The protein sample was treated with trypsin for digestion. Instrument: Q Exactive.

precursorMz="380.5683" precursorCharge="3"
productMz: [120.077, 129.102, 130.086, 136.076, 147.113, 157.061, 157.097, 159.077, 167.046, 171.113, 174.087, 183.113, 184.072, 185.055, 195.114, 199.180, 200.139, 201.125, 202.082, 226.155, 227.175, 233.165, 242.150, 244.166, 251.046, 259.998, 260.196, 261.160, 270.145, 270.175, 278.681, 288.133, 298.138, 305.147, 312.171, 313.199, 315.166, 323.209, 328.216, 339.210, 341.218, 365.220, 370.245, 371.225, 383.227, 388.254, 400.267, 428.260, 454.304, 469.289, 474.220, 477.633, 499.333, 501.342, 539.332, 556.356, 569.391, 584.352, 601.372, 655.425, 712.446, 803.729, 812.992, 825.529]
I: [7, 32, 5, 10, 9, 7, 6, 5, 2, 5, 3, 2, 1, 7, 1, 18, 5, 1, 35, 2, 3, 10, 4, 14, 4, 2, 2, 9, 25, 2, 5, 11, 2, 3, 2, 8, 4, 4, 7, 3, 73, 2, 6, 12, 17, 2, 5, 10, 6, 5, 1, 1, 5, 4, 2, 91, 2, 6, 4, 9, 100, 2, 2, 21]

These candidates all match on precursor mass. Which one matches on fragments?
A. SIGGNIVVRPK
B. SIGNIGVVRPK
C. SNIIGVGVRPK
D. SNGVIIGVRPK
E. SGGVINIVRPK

C
Matched b and y fragment ions: 7 for A, 7 for B, 12 for C, 7 for D and 5 for E.

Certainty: 99%
Matched peaks:
ion	m/z
y1	147.11
y2	244.17
y3	400.27
y4	499.33
y5	556.36
y5++	278.68
y6	655.43
y6++	328.22
y7	712.45
y8	825.53
b2	202.08
b3	315.17
y1-H2O	129.10
y1-NH3	130.09
y2-H2O	226.16
y5-NH3	539.33
b2-H2O	184.07
b2-NH3	185.06
b3-NH3	298.14
a2	174.09
int(GV)	157.10
int(IG)	171.11
int(II-CO)	199.18
int(II)	227.18
int(GVR)	313.20
int(NII)	341.22